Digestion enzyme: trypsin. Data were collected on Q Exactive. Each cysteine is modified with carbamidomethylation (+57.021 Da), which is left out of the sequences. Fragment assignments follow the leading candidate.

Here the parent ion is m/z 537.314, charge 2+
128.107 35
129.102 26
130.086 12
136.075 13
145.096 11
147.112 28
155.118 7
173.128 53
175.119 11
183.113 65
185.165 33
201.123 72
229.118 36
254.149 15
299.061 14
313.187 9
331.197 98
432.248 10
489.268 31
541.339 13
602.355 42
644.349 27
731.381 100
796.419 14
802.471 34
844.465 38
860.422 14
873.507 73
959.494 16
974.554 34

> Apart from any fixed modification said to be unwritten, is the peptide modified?
No, none to report.

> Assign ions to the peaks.
147.112 y1+ +K, 331.197 y3+ +PS, 432.248 y4+ +T, 489.268 y5+ +G, 602.355 y6+ +L, 802.471 y8+ +SL, 873.507 y9+ +A, 974.554 y10+ +T, 201.123 b2+ +VT, 129.102 y1-H2O+, 130.086 y1-NH3+, 313.187 y3-H2O+, 183.113 b2-H2O+, 254.149 b3-H2O+, 173.128 a2+

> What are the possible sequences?
VTASLLGTPSK
Assignment confidence: near certain, 99%
Other contenders: none found

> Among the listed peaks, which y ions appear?
y1, y3, y4, y5, y6, y8, y9 and y10.

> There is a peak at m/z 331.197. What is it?
m/z 331.197 corresponds to y3+, i.e. the last 3 residues (PSK), charge 1+.

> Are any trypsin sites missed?
There are none.

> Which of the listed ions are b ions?
b2.